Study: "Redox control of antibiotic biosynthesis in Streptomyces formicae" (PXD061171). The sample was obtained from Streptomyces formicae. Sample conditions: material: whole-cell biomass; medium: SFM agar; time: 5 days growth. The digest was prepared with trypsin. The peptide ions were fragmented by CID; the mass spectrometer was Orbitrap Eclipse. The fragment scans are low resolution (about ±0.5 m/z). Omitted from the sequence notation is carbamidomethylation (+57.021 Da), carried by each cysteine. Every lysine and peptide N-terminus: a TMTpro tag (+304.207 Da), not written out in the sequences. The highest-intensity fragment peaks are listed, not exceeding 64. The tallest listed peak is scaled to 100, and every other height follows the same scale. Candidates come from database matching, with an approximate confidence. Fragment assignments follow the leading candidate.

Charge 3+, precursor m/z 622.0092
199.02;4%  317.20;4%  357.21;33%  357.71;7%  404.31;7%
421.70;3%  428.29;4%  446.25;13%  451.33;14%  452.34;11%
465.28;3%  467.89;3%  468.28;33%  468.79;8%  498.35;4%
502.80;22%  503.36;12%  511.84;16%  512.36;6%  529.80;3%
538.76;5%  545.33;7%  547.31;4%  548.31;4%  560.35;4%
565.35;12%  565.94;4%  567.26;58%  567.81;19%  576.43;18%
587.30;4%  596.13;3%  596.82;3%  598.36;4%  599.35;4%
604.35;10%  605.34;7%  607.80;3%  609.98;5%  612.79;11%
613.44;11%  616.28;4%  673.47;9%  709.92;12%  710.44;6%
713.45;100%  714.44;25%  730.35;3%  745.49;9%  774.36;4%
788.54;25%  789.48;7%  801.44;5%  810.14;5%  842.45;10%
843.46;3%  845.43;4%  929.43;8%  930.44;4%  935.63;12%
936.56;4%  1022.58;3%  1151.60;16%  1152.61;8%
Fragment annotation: y(3) (317.20), y(7)^2 (357.21), b(1) (404.31), y(8)^2 (421.70), y(4)-18 (428.29), y(4) (446.25), y(9)^2 (465.28), b(6)^2 (468.28), b(7)-18^2 (502.80), b(2) (503.36), b(7)^2 (511.84), y(10)-18^2 (529.80), y(10)^2 (538.76), y(5) (545.33), b(3) (560.35), b(8)-18^2 (567.26), b(8)^2 (576.43), y(11)-18^2 (587.30), y(6)-18 (598.36), y(6)-17 (599.35), b(4) (673.47), b(11)^2 (709.92), y(7) (713.45), y(7) M+1 (714.44), b(5) (788.54), b(5) M+1 (789.48), b(13)^2 (810.14), y(8) (842.45), y(8) M+1 (843.46), b(14)^2 (845.43), y(9) (929.43), y(9) M+1 (930.44), b(6) (935.63), b(6) M+1 (936.56), b(7) (1022.58), b(8) (1151.60), b(8) M+1 (1152.61)
Leading candidate: VVGLDFSEPAVEAAR [99%]
Mods: only the fixed ones
Molecular formula: C77[13C]7H135N19[15N]2O26
Calculated mass: 1863.0063 Da
Precursor error: -0.3 ppm
Intensity explained: 74%
Cleavages seen: 13 of 14
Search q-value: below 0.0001
Order not fixed by the main ion series: P9-A10